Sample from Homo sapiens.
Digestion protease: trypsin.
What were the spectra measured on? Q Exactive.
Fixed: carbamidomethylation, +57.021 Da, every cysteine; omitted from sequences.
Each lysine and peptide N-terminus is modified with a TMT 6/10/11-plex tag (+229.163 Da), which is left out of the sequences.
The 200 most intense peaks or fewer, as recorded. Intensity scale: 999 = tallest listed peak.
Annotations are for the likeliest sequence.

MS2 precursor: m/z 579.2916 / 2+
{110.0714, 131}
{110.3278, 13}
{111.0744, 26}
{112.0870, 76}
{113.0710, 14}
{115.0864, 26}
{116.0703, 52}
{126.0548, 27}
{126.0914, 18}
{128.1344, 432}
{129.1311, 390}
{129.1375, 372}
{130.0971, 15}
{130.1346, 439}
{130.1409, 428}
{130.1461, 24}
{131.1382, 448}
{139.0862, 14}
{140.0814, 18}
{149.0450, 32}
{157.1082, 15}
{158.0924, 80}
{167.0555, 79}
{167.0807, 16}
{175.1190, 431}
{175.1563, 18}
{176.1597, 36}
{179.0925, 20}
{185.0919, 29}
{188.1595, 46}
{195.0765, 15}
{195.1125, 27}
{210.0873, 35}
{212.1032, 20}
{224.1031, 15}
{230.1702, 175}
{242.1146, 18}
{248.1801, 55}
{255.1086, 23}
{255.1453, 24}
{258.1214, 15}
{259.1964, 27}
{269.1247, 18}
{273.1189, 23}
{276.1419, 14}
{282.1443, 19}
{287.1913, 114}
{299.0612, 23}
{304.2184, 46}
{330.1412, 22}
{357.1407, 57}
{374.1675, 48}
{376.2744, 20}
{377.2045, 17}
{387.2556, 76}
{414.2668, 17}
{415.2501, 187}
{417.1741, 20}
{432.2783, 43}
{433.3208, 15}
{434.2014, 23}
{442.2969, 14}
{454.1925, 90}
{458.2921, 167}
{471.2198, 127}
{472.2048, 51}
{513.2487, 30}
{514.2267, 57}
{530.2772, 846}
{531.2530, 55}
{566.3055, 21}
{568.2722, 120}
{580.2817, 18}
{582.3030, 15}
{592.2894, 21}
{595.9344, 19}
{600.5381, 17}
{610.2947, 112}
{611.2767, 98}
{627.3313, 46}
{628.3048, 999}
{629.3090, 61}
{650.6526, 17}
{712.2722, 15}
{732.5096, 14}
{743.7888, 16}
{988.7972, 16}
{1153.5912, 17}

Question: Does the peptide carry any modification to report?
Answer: No, none to report.

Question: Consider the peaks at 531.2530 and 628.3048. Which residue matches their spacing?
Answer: The spacing of 97.0518 matches proline (P), whose residue mass is 97.0528.

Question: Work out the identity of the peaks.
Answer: 175.1190 y1, 434.2014 y4, 531.2530 y5, 628.3048 y6, 287.1913 b1, 415.2501 b2, 530.2772 b3, 627.3313 b4, 157.1082 y1-H2O, 158.0924 y1-NH3, 273.1189 y2-NH3, 330.1412 y3-NH3, 417.1741 y4-NH3, 514.2267 y5-NH3, 611.2767 y6-NH3, 513.2487 b3-NH3, 259.1964 a1, 387.2556 a2, 167.0807 int(PS-H2O), 185.0919 int(PS), 195.1125 int(PP), 224.1031 int(PSG-H2O), 242.1146 int(PSG), 282.1443 int(PPS), 357.1407 int(PSGD), 454.1925 int(PPSGD), 112.0870 imm(R-NH3), 230.1702 cleaved tag, 128.1344 tag reporter, 129.1311 tag reporter, 129.1375 tag reporter, 130.1346 tag reporter, 130.1409 tag reporter, 130.1461 tag reporter, 131.1382 tag reporter, 629.3090 y6+i

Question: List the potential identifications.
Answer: GQDPPSGDR
Conf.: very strong
Next best: n/a

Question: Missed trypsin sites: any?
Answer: No site was missed.

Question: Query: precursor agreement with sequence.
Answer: The m/z calculates to 579.2911, so the error is +0.9 ppm.